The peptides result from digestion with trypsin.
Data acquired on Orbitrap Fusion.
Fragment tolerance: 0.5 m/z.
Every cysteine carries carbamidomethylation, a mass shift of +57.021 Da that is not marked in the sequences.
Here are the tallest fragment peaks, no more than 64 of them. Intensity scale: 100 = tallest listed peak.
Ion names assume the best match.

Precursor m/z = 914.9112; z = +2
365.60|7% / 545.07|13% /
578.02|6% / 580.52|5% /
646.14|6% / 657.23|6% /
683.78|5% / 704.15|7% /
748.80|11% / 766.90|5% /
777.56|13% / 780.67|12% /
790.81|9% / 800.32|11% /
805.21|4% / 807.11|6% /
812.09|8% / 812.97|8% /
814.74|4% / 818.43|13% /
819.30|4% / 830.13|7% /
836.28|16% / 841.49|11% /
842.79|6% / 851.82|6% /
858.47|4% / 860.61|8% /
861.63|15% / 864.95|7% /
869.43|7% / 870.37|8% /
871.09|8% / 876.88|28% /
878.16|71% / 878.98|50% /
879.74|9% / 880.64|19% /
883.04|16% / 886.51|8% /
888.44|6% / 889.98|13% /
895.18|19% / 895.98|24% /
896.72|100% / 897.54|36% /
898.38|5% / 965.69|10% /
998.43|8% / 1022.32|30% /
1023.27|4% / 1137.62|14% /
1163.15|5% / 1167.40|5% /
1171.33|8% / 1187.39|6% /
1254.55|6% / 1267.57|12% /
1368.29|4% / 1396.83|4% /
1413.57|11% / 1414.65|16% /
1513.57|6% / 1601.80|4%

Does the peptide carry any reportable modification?
Yes, the following: oxidation on M6.

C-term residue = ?
Lysine, K.

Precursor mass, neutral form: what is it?
The value is 1827.808 Da, the product of (m/z − 1.00728) and 2.

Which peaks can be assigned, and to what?
545.07 b6-H2O; 777.56 y7; 800.32 y15++; 836.28 y16++ or a9; 878.16 y8; 878.98 y8 13C; 965.69 y9; 1022.32 y10; 1023.27 y10 13C; 1137.62 y11; 1167.40 b12; 1413.57 y13

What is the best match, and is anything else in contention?
1) TGASVM(ox)EDGSTDTTAELK 0.99

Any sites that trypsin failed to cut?
Count: 0.

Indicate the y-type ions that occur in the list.
y7, y8, y9, y10, y11, y13 and y15.

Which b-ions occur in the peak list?
b12.